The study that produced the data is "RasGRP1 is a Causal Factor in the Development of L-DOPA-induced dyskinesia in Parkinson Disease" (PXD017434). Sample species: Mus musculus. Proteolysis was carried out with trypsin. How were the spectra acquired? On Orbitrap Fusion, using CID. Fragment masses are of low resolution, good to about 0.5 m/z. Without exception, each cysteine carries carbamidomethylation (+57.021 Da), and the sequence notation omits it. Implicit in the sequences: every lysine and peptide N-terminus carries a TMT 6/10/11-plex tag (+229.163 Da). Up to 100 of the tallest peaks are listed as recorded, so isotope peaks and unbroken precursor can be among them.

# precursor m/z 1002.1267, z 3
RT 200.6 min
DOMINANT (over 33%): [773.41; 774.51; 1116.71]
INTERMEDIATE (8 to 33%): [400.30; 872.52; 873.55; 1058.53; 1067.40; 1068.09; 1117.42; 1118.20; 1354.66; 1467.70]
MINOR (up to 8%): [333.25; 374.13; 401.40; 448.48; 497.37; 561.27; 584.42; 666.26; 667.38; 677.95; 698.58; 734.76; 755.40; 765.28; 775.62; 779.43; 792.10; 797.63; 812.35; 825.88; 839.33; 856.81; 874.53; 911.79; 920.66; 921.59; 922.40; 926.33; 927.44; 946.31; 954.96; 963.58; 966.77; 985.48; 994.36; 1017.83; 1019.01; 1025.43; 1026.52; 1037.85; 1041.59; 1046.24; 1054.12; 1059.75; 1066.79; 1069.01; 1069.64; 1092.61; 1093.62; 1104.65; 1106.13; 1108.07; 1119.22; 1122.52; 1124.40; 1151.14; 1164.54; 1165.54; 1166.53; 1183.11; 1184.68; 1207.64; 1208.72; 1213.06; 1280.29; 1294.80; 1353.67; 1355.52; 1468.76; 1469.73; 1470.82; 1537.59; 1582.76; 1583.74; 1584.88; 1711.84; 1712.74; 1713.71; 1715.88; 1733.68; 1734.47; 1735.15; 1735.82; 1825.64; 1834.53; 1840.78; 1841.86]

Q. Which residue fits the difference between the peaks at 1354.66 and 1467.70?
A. Subtraction gives 113.04, which matches the residue mass of leucine or isoleucine (L/I) (113.08).

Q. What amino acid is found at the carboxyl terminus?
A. R = arginine.

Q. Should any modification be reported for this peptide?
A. Yes, record phosphorylation on S7.

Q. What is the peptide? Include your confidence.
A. GLPSNNS(ph)LDFLDEEYEVPDLDGTR - confident, 98%

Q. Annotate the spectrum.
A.
333.25: y3 +GTR
561.27: y5 +LD
773.41: y7 +PD
872.52: y8 +V
1164.54: y10 +YE
1537.59: y13 +DEE
400.30: b2 +GL
497.37: b3 +P
584.42: b4 +S
812.35: b6 +NN
1207.64: b9 +S(ph)LD
1354.66: b10 +F
1467.70: b11 +L
1582.76: b12 +D
792.10: b12++
1711.84: b13 +E
1116.71: b17++
755.40: y7-H2O
1067.40: b16++ or b17-H3PO4++
401.40: b2 isotope
774.51: y7 isotope
873.55: y8 isotope
1165.54: y10 isotope
1208.72: b9 isotope
1355.52: b10 isotope
1468.76: b11 isotope
1583.74: b12 isotope

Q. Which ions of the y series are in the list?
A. y3, y5, y7, y8, y10 and y13.

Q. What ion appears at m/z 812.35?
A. The peak at m/z 812.35 is b6: the first 6 residues (GLPSNN), charge 1+.

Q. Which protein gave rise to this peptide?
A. cGMP-dependent 3',5'-cyclic phosphodiesterase (Pde2a, Q922S4), residues 905 to 928 (other genes whose proteins hold it: 1).